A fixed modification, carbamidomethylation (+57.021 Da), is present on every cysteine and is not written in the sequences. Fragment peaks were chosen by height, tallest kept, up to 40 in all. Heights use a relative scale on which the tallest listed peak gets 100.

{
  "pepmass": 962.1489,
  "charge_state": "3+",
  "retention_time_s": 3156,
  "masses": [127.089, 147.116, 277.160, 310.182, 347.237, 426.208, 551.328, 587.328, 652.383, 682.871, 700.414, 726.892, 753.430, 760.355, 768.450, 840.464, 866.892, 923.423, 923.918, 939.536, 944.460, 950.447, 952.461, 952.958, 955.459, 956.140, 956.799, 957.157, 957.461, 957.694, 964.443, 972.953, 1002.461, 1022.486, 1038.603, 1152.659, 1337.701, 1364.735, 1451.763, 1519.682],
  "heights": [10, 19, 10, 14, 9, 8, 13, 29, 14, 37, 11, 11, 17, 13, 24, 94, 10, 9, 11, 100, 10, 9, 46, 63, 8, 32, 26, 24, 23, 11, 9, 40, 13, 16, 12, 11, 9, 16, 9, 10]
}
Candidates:
* (ac)-SGKTSLLSKLCSESPDNVVSTTGFSIK | 0.40
* SGKTSLLSKLCSESPDNVVSTTGFSIK(ac) | 0.15
* none of these | 0.45
Precursor neutral mass: 2883.425 Da
Labelled peaks for the first candidate: 551.328 = y5; 956.140 = parent-H2O(3+); 1038.603 = y10; 1451.763 = y14

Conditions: Species of origin: Homo sapiens. Fragmentation method: HCD.